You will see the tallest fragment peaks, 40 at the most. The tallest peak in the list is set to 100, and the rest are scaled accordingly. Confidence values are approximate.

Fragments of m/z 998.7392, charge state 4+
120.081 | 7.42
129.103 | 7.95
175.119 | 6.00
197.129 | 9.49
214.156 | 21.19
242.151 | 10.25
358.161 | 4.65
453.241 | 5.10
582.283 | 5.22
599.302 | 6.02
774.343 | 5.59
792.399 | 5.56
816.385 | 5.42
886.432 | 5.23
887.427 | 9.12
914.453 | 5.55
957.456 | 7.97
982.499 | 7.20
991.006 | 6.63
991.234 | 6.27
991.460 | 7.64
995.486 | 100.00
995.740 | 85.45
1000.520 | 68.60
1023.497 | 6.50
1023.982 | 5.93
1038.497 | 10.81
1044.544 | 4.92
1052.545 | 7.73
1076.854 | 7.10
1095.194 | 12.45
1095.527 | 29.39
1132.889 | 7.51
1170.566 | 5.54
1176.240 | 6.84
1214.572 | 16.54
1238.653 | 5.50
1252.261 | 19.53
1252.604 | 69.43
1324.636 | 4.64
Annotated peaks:
F immonium 120.081
y1 175.119
a2 214.156
b2 242.151
b4-NH3 453.241
b5-NH3 582.283
b5 599.302
b25-H2O^2+ 1324.636
Putative IDs:
1) QILDELGIGGERLEMFFMSGADAGKFTEAVKEMTDR: 60%

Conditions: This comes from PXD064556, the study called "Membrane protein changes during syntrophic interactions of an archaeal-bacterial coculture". Organisms in this study: Nitratidesulfovibrio vulgaris str. Hildenborough and Methanococcus maripaludis S2. Experimental condition: treatment: monoculture; material: whole cells; medium: CCMA medium, anaerobic, 37 °C; time: stationary phase. Protease used: trypsin. The fragmentation method was HCD, and the measurements were made on Orbitrap Exploris 480.